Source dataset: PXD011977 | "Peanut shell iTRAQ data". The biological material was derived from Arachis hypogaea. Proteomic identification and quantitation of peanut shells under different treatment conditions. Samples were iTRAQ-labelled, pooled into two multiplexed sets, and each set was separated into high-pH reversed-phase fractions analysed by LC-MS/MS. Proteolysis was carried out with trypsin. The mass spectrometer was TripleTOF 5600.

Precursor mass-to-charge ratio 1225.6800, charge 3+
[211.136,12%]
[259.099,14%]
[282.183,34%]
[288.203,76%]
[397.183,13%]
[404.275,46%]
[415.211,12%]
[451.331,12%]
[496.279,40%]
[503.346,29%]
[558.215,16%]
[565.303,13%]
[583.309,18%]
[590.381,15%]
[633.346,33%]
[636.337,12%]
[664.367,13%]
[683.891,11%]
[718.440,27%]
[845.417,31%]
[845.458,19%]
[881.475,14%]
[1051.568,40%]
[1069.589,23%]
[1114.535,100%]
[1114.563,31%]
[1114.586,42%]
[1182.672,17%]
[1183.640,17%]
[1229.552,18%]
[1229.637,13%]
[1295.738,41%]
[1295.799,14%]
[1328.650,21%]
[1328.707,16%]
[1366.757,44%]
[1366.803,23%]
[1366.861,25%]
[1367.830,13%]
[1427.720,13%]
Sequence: (itraq8)-VVSQYSTLLAPLAVDSVLSVVDPATPDMVDLR 90%
Mods: an iTRAQ 8-plex tag on the N-terminus
Molecular formula: C157[13C]7H272N39[15N]O52S
Theoretical neutral mass: 3673.9795 Da
Precursor error: +10.5 ppm
Bond coverage: 14 of 31
Neutral mass: 3674.018 Da
Peak annotations: 282.183 (internal-LAP), 288.203 (y2), 404.275 (b1), 496.279 (internal-PLAVD), 503.346 (b2), 583.309 (internal-PLAVDS), 590.381 (b3), 633.346 (y5), 718.440 (b4), 845.417 (y7), 1051.568 (b7-H2O), 1069.589 (b7), 1114.563 (y10), 1182.672 (b8), 1295.738 (b9), 1328.650 (y12), 1366.803 (b10), 1427.720 (y13)